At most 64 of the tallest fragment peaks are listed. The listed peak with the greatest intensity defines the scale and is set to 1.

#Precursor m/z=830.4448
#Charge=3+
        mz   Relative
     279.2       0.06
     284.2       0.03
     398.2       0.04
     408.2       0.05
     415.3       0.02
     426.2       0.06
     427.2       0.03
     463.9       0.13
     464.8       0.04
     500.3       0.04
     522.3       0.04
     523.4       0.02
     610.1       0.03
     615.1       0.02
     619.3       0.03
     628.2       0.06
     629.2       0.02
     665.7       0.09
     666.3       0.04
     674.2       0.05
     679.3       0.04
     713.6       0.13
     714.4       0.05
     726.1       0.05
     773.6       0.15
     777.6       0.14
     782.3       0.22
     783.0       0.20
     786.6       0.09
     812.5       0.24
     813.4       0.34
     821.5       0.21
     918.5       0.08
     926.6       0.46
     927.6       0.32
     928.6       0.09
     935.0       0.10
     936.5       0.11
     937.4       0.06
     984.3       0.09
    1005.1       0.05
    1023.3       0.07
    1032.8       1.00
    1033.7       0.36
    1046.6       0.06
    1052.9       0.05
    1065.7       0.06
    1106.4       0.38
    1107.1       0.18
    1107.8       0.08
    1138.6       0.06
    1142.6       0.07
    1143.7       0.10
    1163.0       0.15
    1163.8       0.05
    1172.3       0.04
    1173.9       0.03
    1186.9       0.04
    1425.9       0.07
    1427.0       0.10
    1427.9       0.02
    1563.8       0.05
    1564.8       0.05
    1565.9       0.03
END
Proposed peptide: [Formyl]-HLFPNWIKPADSEPPPLLVYK, probability 0.80; anything else, probability 0.20
Labelled peaks:
* 522.3 = y4
* 415.3 = y7++ +PPL
* 926.6 = y8 +P
* 463.9 = y8++
* 1142.6 = y10 +SE
* 1425.9 = y13 +PAD
* 713.6 = y13++
* 777.6 = y14++ +K
* 1032.8 = y18++
* 1106.4 = y19++ +F
* 279.2 = b2 +[Formyl]-HL
* 426.2 = b3 +F
* 936.5 = b7
* 1563.8 = b13
* 782.3 = b13++
* 1172.3 = b20++
* 714.4 = y6-H2O
* 812.5 = y7-NH3
* 408.2 = b3-H2O
* 1046.6 = b8-H2O
* 1143.7 = b9-H2O
* 773.6 = b13-H2O++
* 398.2 = a3
* 665.7 = b11-H2O++ or b11-NH3++
* 984.3 = y17++ or b17++
* 1163.0 = y20++ or b20-H2O++
* 927.6 = y8 M+1
* 937.4 = b7 M+1
* 1564.8 = b13 M+1

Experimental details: Species sampled: Arabidopsis thaliana. Enzyme: trypsin. Analysis was carried out on LTQ Orbitrap Velos. Fragments were measured at unit resolution, so match them within 0.5 m/z.